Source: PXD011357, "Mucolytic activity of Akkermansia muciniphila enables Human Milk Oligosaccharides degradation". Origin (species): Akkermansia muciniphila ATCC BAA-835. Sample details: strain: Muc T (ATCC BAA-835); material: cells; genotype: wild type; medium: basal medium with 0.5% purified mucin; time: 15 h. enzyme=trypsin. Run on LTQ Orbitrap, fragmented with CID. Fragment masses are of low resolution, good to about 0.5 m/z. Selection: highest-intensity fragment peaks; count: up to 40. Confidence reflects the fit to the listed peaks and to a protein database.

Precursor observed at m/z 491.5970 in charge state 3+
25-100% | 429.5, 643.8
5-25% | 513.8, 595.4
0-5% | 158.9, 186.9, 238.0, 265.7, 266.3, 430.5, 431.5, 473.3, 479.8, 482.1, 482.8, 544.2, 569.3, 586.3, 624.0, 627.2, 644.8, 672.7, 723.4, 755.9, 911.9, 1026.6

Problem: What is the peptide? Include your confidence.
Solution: DAPYDGVLEKPLR
ID confidence: near certain

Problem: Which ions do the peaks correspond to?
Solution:
| m/z | ion |
|---|---|
| 429.5 | b4-H2O |
| 430.5 | b4-H2O iso1 |
| 513.8 | y4 |
| 595.4 | y10 2+ |
| 643.8 | y11 2+ |
| 911.9 | y8 |

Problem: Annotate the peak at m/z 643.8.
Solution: For m/z 643.8, the assignment is y11 2+: the last 11 residues (PYDGVLEKPLR), charge 2+.

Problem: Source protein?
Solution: beta-galactosidase (Amuc_0824, B2UQC2), residues 334 to 346.

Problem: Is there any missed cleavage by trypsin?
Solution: No missed cleavages.

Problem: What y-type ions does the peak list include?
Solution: y4, y8, y10 and y11.